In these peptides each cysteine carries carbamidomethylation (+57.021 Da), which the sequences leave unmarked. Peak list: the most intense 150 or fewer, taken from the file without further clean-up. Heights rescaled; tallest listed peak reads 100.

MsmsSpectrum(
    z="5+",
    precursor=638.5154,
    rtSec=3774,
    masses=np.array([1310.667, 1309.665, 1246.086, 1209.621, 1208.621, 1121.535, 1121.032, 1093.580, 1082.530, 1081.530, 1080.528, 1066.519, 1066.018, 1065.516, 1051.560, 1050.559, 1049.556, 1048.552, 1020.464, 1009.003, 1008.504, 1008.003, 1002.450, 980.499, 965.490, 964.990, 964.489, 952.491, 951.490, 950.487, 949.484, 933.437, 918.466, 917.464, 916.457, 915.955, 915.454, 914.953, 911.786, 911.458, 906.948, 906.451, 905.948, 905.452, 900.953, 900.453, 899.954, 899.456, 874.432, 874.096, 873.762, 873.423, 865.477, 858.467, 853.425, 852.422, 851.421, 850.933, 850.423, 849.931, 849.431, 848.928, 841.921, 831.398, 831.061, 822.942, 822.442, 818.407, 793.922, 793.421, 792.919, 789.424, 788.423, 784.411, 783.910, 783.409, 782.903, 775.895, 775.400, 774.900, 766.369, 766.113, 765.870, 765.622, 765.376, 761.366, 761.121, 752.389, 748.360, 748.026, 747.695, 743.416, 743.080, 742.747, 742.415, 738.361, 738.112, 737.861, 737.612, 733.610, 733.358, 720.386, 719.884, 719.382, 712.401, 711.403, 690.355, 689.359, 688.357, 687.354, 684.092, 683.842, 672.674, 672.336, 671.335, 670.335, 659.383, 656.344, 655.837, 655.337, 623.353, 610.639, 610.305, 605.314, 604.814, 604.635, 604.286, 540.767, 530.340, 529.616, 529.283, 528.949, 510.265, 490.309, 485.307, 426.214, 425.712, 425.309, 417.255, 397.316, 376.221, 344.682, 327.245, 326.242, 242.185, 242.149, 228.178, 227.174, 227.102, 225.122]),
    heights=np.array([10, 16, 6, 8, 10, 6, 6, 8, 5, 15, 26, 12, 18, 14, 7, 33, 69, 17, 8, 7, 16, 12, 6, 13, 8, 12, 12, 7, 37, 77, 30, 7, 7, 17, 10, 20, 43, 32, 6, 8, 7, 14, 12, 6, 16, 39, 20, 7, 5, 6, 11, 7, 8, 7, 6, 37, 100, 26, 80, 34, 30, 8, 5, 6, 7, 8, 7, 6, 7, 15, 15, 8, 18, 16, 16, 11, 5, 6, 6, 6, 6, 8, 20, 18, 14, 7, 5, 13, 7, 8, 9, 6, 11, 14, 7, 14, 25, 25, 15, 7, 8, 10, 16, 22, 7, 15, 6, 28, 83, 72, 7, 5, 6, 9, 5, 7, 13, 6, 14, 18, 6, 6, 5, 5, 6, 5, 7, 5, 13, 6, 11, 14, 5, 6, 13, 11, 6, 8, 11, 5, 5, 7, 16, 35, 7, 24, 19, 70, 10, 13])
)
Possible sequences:
* LQSELKTMQDSVEDFKTKYEEEINKR (strong, 90%)
Mods: none
Calculated monoisotopic mass: 3187.5707 Da
Protein's organism: Homo sapiens
Precursor neutral mass: 3187.541 Da
Marked peaks: [(225.12, "b2-NH3"), (242.15, "b2"), (417.26, "y3"), (528.95, "y12(3+)"), (529.28, "y12(3+) isotope"), (529.62, "y12(3+) 2nd isotope"), (530.34, "y4"), (540.77, "y8(2+)"), (604.81, "y9(2+)"), (605.31, "y9(2+) isotope"), (610.31, "y14(3+)"), (610.64, "y14(3+) isotope"), (655.34, "y10(2+)"), (655.84, "y10(2+) isotope"), (656.34, "y10(2+) 2nd isotope"), (659.38, "y5"), (672.34, "y16(3+)"), (672.67, "y16(3+) isotope"), (719.38, "y11(2+)"), (719.88, "y11(2+) isotope"), (720.39, "y11(2+) 2nd isotope"), (783.91, "y12-H2O(2+)"), (784.41, "y12-H2O(2+) isotope"), (788.42, "y6"), (789.42, "y6 isotope"), (792.92, "y12(2+)"), (793.42, "y12(2+) isotope"), (793.92, "y12(2+) 2nd isotope"), (873.42, "y21(3+)"), (873.76, "y21(3+) isotope"), (874.10, "y21(3+) 2nd isotope"), (874.43, "y21(3+) 3rd isotope"), (899.46, "y7-H2O"), (905.95, "y14-H2O(2+)"), (906.45, "y14-H2O(2+) isotope"), (906.95, "y14-H2O(2+) 2nd isotope"), (914.95, "y14(2+)"), (915.45, "y14(2+) isotope"), (915.96, "y14(2+) 2nd isotope"), (916.46, "y14(2+) 3rd isotope"), (917.46, "y7"), (918.47, "y7 isotope"), (964.49, "y15(2+)"), (964.99, "y15(2+) isotope"), (965.49, "y15(2+) 2nd isotope"), (1008.00, "y16(2+)"), (1008.50, "y16(2+) isotope"), (1009.00, "y16(2+) 2nd isotope"), (1065.52, "y17(2+)"), (1066.02, "y17(2+) isotope"), (1066.52, "y17(2+) 2nd isotope"), (1080.53, "y8"), (1081.53, "y8 isotope"), (1082.53, "y8 2nd isotope"), (1121.03, "y18-NH3(2+)"), (1121.54, "y18-NH3(2+) isotope"), (1208.62, "y9"), (1209.62, "y9 isotope"), (1309.67, "y10"), (1310.67, "y10 isotope")]

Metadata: Derived from Homo sapiens. Conditions of this sample: material: urine; method: MStern blot, Q Exactive, 75 min gradient, DDA. Digestion of the proteins employed trypsin. Ion dissociation was performed by HCD.